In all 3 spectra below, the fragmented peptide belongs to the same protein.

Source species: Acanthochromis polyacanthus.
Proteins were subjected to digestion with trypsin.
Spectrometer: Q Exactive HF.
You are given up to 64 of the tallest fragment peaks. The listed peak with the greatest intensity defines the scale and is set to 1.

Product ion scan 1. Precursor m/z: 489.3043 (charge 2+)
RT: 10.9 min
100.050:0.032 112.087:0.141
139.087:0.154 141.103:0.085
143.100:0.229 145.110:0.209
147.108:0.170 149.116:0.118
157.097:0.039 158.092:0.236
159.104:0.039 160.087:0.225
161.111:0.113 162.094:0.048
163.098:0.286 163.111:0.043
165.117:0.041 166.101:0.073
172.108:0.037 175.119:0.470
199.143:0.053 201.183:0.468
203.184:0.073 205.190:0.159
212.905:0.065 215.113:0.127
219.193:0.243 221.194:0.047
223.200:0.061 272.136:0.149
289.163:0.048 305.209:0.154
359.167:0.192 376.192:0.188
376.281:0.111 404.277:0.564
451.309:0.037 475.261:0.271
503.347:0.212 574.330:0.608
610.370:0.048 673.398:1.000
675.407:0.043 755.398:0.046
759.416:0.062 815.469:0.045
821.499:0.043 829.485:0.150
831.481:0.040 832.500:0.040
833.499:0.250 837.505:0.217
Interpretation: [iTRAQ8plex]-VVVSGGR
Posterior probability: 99%
Explained peaks: 574.330: y6, 404.277: b1, 175.119: y1, 475.261: y5, 158.092: y1-NH3, 503.347: b2, 359.167: y4-NH3, 376.192: y4, 305.209: cleaved tag, 272.136: y3-NH3, 112.087: R-NH3 immonium, 215.113: y2-NH3, 376.281: a1, 289.163: y3

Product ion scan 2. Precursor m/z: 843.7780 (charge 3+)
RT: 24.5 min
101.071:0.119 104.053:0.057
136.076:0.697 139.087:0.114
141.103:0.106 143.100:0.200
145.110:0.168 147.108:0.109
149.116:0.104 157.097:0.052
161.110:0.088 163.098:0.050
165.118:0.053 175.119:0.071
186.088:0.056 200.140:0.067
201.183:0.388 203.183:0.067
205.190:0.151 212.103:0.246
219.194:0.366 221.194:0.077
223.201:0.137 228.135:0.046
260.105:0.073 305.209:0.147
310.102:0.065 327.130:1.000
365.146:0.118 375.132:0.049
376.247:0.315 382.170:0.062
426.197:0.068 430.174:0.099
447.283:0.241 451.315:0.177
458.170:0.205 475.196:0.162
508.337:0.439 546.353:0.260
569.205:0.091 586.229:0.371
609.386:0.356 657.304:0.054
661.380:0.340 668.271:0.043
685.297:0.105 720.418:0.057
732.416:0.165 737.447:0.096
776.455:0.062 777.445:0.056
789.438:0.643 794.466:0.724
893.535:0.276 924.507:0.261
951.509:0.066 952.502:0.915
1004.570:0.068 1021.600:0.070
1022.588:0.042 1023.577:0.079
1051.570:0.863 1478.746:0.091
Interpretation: [iTRAQ8plex]-AAVDAGYVPNDMQVGQTGK[iTRAQ8plex]
Posterior probability: 99%
Explained peaks: 327.130: PND internal, 952.502: b7, 1051.570: b8, 794.466: y5, 136.076: Y immonium, 789.438: b6, 508.337: y2, 586.229: PNDMQ internal, 609.386: y3, 661.380: b4, 376.247: b1, 893.535: y6, 924.507: a7, 546.353: b3, 212.103: PN internal, 447.283: b2, 458.170: PNDM internal, 451.315: y1, 732.416: b5, 305.209: cleaved tag, 101.071: Q immonium, 685.297: PNDMQV internal, 737.447: y4, 1478.746: y11, 1023.577: a8, 260.105: MQ internal, 1021.600: y7, 426.197: VPND internal, 1004.570: y7-NH3, 200.140: QV-CO internal, 776.455: y5-H2O, 720.418: y4-NH3, 104.053: M immonium, 777.445: y5-NH3, 186.088: GQ internal, 157.097: VG internal, 375.132: DMQ internal, 228.135: QV internal

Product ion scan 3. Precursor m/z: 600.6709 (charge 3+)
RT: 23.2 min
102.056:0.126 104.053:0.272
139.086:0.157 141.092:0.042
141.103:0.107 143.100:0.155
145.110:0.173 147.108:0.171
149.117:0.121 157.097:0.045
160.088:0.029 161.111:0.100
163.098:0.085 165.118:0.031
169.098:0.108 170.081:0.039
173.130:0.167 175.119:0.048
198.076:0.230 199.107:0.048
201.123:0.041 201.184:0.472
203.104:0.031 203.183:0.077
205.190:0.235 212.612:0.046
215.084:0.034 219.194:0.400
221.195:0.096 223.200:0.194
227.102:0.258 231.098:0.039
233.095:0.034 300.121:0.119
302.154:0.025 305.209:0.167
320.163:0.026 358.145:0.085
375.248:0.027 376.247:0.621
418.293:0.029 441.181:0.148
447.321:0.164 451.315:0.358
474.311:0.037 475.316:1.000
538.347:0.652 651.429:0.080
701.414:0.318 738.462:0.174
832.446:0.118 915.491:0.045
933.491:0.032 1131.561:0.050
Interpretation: [iTRAQ8plex]-AVPEMTESLSK[iTRAQ8plex]
Posterior probability: 99%
Explained peaks: 475.316: b2, 538.347: y2, 376.247: b1, 451.315: y1, 701.414: b4, 104.053: M immonium, 227.102: PE internal, 738.462: y4, 305.209: cleaved tag, 447.321: a2, 102.056: E immonium, 832.446: b5, 651.429: y3, 1131.561: b8-H2O, 199.107: PE-CO internal, 915.491: b6-H2O, 201.123: SL internal, 231.098: TE internal, 233.095: MT internal, 215.084: MT-H2O internal, 933.491: b6

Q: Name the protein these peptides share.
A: Electron transfer flavoprotein subunit alpha (A0A3Q1EK33).

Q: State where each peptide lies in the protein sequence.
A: VVVSGGR (218-224), AAVDAGYVPNDMQVGQTGK (251-269), AVPEMTESLSK (323-333).

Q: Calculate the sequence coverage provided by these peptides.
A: 37 of 333 residues (11%).